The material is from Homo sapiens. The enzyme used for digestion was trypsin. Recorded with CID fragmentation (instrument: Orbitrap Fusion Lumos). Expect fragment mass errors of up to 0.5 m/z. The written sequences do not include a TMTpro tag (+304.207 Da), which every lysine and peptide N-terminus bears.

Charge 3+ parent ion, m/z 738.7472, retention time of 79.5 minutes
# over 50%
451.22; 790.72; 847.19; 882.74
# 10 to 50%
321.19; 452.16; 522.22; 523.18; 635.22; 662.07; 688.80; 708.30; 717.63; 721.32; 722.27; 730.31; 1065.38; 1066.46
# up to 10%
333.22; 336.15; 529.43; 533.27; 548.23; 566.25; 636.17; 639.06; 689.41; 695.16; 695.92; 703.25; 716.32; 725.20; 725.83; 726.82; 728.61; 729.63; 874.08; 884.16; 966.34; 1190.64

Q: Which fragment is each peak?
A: 451.22 (y1); 452.16 (y1 M+1); 522.22 (y2); 523.18 (y2 M+1); 533.27 (b6++); 566.25 (y7-H2O++); 635.22 (y3); 636.17 (y3 M+1); 662.07 (b8++); 708.30 (b3-NH3); 725.20 (b3); 725.83 (b9++); 790.72 (b10++); 847.19 (b11++); 874.08 (y12++); 882.74 (b12++); 966.34 (b5); 1065.38 (b6); 1066.46 (b6 M+1)

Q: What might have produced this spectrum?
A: YQEQLVQEQELAK (0.99)

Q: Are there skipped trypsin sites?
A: None were missed.

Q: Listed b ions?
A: b3, b5, b6, b8, b9, b10, b11 and b12.

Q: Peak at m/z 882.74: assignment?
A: m/z 882.74 corresponds to b12++, i.e. the first 12 residues (YQEQLVQEQELA), charge 2+.

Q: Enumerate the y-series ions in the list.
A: y1, y2, y3 and y12.